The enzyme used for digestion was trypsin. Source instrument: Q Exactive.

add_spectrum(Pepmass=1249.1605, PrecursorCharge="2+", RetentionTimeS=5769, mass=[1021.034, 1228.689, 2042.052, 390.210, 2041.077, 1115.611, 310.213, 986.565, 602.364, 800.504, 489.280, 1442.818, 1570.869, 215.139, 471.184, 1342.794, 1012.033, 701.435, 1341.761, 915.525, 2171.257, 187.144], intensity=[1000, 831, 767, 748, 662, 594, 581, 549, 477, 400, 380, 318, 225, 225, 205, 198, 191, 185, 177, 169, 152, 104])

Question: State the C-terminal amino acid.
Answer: The residue is arginine (R).

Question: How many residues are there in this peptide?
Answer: Peptide length = 25 residues.

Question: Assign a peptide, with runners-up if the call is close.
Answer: LTLEPSGGGDQTILEADVVLVSAGR, probability 0.99

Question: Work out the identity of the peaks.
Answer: y21++ 1021.03 | y12 1228.69 | y4 390.21 | y21 2041.08 | y11 1115.61 | b3-H2O 310.21 | y10 986.57 | y6 602.36 | y8 800.50 | y5 489.28 | y14 1442.82 | y15 1570.87 | b2 215.14 | int(PSGGGD) 471.18 | y21-H2O++ 1012.03 | y7 701.44 | y13 1341.76 | y9 915.53 | a2 187.14